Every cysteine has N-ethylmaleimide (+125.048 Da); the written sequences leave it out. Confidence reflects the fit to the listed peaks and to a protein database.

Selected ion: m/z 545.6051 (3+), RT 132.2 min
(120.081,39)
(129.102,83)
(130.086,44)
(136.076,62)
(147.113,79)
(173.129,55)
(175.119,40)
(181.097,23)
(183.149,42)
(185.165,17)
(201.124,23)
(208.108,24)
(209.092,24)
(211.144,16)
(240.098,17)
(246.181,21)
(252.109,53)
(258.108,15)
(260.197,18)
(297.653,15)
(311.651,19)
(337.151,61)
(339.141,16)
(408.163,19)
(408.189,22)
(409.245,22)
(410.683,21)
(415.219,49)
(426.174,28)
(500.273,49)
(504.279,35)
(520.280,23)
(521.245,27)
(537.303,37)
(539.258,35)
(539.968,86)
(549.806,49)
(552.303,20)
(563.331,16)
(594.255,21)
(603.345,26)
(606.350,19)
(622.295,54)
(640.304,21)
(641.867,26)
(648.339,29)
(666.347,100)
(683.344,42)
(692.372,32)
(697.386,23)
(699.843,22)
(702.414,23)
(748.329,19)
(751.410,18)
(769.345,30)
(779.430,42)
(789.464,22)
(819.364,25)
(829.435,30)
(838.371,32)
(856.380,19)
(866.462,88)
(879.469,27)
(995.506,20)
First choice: NHSSLTESLEQYVK
Certainty: 99%
PTMs: none; Calculated mass: 1633.7948 Da; Backbone bonds with an ion: 12 of 13; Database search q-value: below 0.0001; Taxon: Drosophila melanogaster; Measured neutral mass: 1633.793 Da; Order not shown by the fragments: N1-H2
Ion assignments: 129.102 is y1-H2O+ | 130.086 is y1-NH3+ | 136.076 is imm. Y | 147.113 is y1+ | 173.129 is SL-CO internal | 201.124 is SL internal | 240.098 is EQ-H2O internal | 246.181 is y2+ | 252.109 is b2+ | 258.108 is EQ internal | 311.651 is b6-H2O++ | 339.141 is b3+ | 408.163 is b4-H2O+ | 409.245 is y3+ | 426.174 is b4+ | 520.280 is y4-NH3+ | 521.245 is b5-H2O+ | 537.303 is y4+ | 539.258 is b5+ | 622.295 is b6-H2O+ | 640.304 is b6+ | 648.339 is y5-H2O+ | 666.347 is y5+ | 683.344 is y12-H2O++ | 769.345 is b7+ | 779.430 is y6+ | 838.371 is b8-H2O+ | 856.380 is b8+ | 866.462 is y7+ | 995.506 is y8+

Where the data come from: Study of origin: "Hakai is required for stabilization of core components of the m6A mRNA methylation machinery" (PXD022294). Species sampled: Drosophila melanogaster. Conditions of this sample: strain: S2R+; material: cells; genotype: control knockdown (lacZ dsRNA). The proteins had been digested by trypsin. The mass spectrometer used was Q Exactive Plus, with HCD as the fragmentation method.